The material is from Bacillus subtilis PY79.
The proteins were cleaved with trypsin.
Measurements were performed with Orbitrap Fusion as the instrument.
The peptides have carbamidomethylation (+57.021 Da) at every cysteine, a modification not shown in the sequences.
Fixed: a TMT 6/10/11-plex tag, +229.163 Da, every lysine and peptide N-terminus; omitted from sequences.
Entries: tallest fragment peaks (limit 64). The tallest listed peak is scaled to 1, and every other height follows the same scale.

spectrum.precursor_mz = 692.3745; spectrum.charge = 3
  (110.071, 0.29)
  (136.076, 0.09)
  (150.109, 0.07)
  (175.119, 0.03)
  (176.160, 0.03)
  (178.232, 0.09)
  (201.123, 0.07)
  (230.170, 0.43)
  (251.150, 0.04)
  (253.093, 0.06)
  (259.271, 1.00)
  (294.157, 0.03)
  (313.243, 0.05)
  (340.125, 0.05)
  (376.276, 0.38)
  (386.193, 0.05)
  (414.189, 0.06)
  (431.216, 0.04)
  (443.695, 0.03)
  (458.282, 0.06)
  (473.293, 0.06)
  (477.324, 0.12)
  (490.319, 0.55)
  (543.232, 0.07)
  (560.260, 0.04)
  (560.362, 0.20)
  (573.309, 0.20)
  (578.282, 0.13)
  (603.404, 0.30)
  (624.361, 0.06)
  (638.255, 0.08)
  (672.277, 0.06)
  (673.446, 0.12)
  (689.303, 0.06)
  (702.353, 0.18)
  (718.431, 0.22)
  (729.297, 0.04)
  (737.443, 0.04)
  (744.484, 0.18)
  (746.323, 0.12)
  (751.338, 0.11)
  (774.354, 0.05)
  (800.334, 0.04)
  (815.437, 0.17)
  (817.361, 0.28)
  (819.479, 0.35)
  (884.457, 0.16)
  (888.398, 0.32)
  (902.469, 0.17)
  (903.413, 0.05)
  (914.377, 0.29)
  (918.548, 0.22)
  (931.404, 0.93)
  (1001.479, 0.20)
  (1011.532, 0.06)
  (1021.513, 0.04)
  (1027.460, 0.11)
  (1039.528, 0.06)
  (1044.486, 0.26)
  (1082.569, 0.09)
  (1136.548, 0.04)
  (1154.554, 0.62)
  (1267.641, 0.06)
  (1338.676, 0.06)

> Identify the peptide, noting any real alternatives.
VEN[Deamidated]ELSHDIAIM[Oxidation]TK
Match confidence: very high

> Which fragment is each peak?
1154.55: b8; 230.17: intact tag; 376.28: y1; 110.07: imm(H); 560.36: y3-CH4SO; 573.31: b3; 744.48: y5-CH4SO; 702.35: b4; 815.44: b5; 902.47: b6; 884.46: b6-H2O; 477.32: y2; 673.45: y4-CH4SO; 1011.53: a7; 624.36: y3; 458.28: b2; 1267.64: b9; 1338.68: b10; 1039.53: b7; 340.13: internal SHD; 737.44: y4; 1021.51: b7-H2O; 1136.55: b8-H2O